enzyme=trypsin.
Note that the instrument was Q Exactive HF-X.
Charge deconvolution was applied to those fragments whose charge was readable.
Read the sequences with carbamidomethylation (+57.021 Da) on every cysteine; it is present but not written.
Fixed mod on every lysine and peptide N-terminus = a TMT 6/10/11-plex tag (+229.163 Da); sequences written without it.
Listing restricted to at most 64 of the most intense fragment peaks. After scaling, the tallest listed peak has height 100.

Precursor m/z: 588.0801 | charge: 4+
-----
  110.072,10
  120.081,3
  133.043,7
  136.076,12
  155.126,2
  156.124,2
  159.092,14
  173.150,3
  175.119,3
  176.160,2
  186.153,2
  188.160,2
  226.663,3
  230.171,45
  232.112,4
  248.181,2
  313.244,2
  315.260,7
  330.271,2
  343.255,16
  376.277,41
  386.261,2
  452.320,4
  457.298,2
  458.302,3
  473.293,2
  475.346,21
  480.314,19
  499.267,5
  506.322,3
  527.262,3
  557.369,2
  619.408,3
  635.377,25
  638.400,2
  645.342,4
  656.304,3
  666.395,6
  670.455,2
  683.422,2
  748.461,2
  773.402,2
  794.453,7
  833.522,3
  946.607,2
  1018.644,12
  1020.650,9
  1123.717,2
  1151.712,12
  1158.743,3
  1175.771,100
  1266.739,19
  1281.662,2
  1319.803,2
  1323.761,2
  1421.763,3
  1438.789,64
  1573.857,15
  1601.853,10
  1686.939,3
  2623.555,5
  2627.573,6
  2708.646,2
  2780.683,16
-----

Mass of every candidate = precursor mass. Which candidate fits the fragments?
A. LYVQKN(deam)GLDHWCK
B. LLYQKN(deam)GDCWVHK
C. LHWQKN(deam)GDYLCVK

Answer: C
Matched b and y ions stand at 3 for A, 3 for B and 13 for C.

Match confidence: very strong, 98%
Peak labels: 110.072 -> imm. H, 133.043 -> imm. C(cam), 136.076 -> imm. Y, 159.092 -> imm. W, 230.171 -> whole tag, 315.260 -> a(1), 343.255 -> b(1), 376.277 -> y(1), 452.320 -> a(2), 473.293 -> int KN(deam), 475.346 -> y(2), 480.314 -> b(2), 635.377 -> y(3), 638.400 -> a(3), 645.342 -> int KN(deam)GD, 666.395 -> b(3), 748.461 -> y(4), 794.453 -> b(4), 1123.717 -> a(5), 1151.712 -> b(5), 1266.739 -> b(6), 1323.761 -> b(7), 1421.763 -> b(8)-17, 1438.789 -> b(8), 1573.857 -> a(9), 1601.853 -> b(9)